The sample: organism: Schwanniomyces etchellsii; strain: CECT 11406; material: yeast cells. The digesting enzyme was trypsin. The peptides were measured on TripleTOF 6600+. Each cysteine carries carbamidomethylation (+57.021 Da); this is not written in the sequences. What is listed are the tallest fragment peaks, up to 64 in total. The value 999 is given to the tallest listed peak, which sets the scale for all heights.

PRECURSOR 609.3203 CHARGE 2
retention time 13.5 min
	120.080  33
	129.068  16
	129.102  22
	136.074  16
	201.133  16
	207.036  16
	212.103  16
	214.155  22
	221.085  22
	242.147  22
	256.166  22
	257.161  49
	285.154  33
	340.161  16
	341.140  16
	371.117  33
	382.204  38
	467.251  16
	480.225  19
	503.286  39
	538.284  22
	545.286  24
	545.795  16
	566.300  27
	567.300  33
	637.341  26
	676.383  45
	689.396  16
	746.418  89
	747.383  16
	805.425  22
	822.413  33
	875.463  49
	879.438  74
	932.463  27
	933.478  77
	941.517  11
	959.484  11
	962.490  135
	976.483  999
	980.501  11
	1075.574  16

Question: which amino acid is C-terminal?
Arginine [R].

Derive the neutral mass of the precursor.
1216.626 Da, i.e. (m/z − 1.00728) × 2.

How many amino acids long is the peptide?
Number of residues: 12.

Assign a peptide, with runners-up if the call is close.
AGLPGGQAEYVR, probability 0.90

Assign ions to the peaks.
y9 = 976.483, y8 = 879.438, y2-NH3 = 257.161, y7 = 822.413, y4 = 566.300, y5 = 637.341, y10 2+ = 545.286, a3 = 214.155, b3 = 242.147, y9-NH3 2+ = 480.225, y6-H2O = 747.383, b2 = 129.068, immonium Y = 136.074, internal PGG = 212.103, internal PGGQ = 340.161

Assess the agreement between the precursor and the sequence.
Calculated m/z: 609.3173; error: +4.9 ppm.

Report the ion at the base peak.
That's y9 at m/z 976.483, in other words the last 9 residues (PGGQAEYVR), charge 1+.

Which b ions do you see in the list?
b2 and b3.